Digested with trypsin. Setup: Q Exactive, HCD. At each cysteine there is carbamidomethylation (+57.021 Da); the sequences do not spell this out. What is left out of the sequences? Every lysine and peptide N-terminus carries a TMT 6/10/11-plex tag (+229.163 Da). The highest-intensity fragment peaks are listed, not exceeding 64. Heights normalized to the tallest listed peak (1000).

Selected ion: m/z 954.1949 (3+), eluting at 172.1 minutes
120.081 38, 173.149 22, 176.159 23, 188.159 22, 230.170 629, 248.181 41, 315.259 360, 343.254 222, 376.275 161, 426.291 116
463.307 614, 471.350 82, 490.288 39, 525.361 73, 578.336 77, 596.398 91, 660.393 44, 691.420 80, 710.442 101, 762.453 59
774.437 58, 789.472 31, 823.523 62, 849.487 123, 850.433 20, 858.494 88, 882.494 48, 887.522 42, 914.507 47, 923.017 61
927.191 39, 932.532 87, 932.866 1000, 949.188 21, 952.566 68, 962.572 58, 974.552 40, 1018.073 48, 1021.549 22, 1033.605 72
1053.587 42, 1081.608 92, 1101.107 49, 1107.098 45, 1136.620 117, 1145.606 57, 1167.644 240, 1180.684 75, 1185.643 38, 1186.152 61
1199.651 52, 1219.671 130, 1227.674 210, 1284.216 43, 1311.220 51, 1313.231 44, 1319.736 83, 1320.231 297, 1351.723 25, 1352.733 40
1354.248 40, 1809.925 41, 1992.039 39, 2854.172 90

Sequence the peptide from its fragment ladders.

The uncharged mass of the precursor at m/z 954.1949 (3+) is 2859.563 Da.

From the C-terminus, the y series, with water plus one proton (19.018) as its origin:
y1 376.275: +357.257 = K(+229.16)
y2 463.307: +87.032 = S
y3 578.336: +115.029 = D
y4 691.420: +113.084 = L/I
y5 762.453: +71.033 = A
y6 849.487: +87.034 = S
y7 962.572: +113.085 = L/I
y8 1033.605: +71.033 = A
y? 1219.671: +186.066 = a gap that fits W, or A + D, or E + G (order open)
The whole peptide (MH+) lies 1640.90 above the last y ion, matching a gap (residues unknown)

From the N-terminus, the b series, with one proton (1.007) as its origin:
b1 343.254: +342.247 = L/I with the terminal +229.16
b2 490.288: +147.034 = M(+15.99)
b4 660.393: +170.105 = a gap that fits A + V, or G + L/I (order open)
b5 774.437: +114.044 = N
b6 887.522: +113.085 = L/I
b8 1145.606: +258.084 = tentatively E + E

b 1145.606 plus y 1219.671 differs from the neutral mass plus two protons by 496.30 = a gap (residues unknown)

From these steps alone: LM[+15.9949][gap 170.105]NL[gap 258.084][gap 496.30][gap 186.066]ALSALDSK. L stands for leucine or isoleucine, which have the same mass.

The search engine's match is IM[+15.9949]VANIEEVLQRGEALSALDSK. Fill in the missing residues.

VA accounts for the 170.105 gap (calc. 170.106).
EE accounts for the 258.084 gap (calc. 258.085).
VLQR accounts for the 496.30 gap (calc. 496.312).
GE accounts for the 186.066 gap (calc. 186.064).
Whole peptide: calculated 2859.578 Da, measured 2859.563.

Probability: 90%
Annotated peaks: {"230.17": "intact tag", "315.26": "a1", "343.25": "b1", "376.28": "y1", "426.29": "b2-CH4SO", "463.31": "y2", "490.29": "b2", "525.36": "b3-CH4SO", "578.34": "y3", "596.40": "b4-CH4SO", "660.39": "b4", "691.42": "y4", "710.44": "b5-CH4SO", "762.45": "y5", "774.44": "b5", "823.52": "b6-CH4SO", "849.49": "y6", "858.49": "y14^2", "887.52": "b6", "923.02": "y15^2", "932.87": "parent-CH4SO^3", "952.57": "b7-CH4SO", "962.57": "y7", "1033.61": "y8", "1081.61": "b8-CH4SO", "1101.11": "y18^2", "1136.62": "y19^2", "1145.61": "b8", "1180.68": "b9-CH4SO", "1186.15": "y20^2", "1199.65": "b20^2", "1219.67": "y10"}